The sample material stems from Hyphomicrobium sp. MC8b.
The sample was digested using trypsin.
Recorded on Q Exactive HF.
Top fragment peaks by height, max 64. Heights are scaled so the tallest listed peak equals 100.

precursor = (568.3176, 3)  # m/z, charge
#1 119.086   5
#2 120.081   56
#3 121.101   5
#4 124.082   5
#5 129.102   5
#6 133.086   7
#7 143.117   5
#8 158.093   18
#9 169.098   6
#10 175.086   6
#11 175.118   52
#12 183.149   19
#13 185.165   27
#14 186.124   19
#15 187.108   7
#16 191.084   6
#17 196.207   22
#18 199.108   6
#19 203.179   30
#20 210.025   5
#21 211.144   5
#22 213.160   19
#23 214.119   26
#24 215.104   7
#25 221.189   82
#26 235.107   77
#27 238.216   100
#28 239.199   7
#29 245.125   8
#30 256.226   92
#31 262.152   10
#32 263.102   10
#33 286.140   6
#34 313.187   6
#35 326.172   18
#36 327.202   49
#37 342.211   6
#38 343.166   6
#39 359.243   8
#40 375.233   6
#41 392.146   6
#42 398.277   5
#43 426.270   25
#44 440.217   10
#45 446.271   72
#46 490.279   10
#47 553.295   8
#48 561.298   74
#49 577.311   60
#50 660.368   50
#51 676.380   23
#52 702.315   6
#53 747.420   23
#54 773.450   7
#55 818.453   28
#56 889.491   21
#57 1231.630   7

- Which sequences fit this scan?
  1. IVNVIFDEIVDALSR, 99%

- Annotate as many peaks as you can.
  561.298 → y5
446.271 → y4
120.081 → imm F
175.118 → y1
660.368 → y6
327.202 → b3
185.165 → a2
426.270 → b4
213.160 → b2
158.093 → y1-NH3
262.152 → y2
245.125 → y2-NH3
773.450 → y7
286.140 → int VDA
375.233 → y3
392.146 → int FDE
313.187 → int VNV
398.277 → a4

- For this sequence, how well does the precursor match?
  Calculation gives m/z 568.3173, hence an error of +0.5 ppm.

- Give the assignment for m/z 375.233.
  The identity of the m/z 375.233 peak is y3: the last 3 residues (LSR), charge 1+.

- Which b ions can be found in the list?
  b2, b3 and b4.